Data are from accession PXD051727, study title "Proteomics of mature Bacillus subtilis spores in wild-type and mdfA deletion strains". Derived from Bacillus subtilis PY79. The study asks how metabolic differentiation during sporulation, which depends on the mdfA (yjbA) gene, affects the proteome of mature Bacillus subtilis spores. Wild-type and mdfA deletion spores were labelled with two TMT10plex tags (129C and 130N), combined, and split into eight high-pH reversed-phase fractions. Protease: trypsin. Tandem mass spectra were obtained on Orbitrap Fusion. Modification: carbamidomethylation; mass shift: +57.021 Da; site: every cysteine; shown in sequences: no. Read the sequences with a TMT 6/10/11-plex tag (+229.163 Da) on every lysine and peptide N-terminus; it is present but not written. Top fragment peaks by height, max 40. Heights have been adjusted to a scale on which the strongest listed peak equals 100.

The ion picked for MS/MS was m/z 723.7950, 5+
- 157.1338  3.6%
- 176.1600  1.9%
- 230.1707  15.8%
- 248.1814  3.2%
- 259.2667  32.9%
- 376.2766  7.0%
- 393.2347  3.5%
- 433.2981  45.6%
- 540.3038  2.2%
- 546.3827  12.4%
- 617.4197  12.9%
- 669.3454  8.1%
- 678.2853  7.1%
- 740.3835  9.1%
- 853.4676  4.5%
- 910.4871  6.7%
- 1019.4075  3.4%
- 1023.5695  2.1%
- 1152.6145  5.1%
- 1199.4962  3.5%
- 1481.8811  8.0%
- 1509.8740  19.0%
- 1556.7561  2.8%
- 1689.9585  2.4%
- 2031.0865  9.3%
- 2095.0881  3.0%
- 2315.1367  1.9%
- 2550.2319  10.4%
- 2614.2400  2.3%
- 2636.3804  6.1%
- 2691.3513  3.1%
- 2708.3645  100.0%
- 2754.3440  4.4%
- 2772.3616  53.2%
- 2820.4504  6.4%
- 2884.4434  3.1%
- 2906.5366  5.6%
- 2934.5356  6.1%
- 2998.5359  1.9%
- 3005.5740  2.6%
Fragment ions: [(2708.3645, "b20-CH4SO"), (2772.3616, "b20"), (433.2981, "y2"), (1509.8740, "b9"), (230.1707, "cleaved tag"), (617.4197, "y4"), (546.3827, "y3"), (2031.0865, "b14-CH4SO"), (740.3835, "b4"), (669.3454, "b3"), (1481.8811, "a9"), (376.2766, "y1"), (910.4871, "b6"), (2934.5356, "b22-CH4SO"), (1152.6145, "b8"), (853.4676, "b5"), (2754.3440, "b20-H2O"), (393.2347, "b1"), (2095.0881, "b14"), (3005.5740, "b23-CH4SO"), (1689.9585, "b11-CH4SO"), (540.3038, "b2"), (1023.5695, "b7"), (2998.5359, "b22")]
What it could be:
* YFEALGLEKPM(ox)PEDGYRGEDIIAIGK	firm
PTMs: oxidation on M11; Monoisotopic mass: 3613.9311 Da; Share of listed intensity explained: 78%; Cleavages seen: 15 of 25; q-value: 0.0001; From protein: Arginine--tRNA ligase (argS, P46906); Location: 187-212; Organism: Bacillus subtilis; Neutral mass: 3613.939 Da